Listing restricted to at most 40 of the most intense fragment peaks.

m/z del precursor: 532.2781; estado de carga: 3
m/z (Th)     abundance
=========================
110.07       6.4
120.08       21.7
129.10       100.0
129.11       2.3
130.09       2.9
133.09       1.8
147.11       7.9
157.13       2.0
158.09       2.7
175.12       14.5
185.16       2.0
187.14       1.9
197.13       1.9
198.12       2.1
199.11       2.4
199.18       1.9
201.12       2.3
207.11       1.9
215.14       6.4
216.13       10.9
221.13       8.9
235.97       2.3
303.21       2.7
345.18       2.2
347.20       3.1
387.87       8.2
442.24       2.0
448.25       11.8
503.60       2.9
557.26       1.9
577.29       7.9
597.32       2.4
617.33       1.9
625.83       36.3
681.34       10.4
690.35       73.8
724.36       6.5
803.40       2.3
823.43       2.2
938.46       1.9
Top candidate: SKEGVRDVFETATR
ID confidence: 99%
PTMs: none | Formula: C67H111N21O24 | From protein: Uncharacterized protein (TRIADDRAFT_20369, B3RIM6) | Location: 163-176
Explained peaks: 120.08: imm F | 129.11: imm R | 158.09: y1-17 | 175.12: y1 | 198.12: b2-18 | 199.11: b2-17 | 216.13: b2 | 345.18: b3 | 347.20: y3 | 442.24: int(EGVR) | 448.25: y4 | 577.29: y5 | 597.32: y10^2 | 625.83: y11^2 | 681.34: y12-18^2 | 690.35: y12^2 | 724.36: y6 | 823.43: y7 | 938.46: y8

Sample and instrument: The material is from Trichoplax sp. H2. Digestion of the proteins employed trypsin. Fragmentation was carried out by HCD, with Q Exactive as the instrument.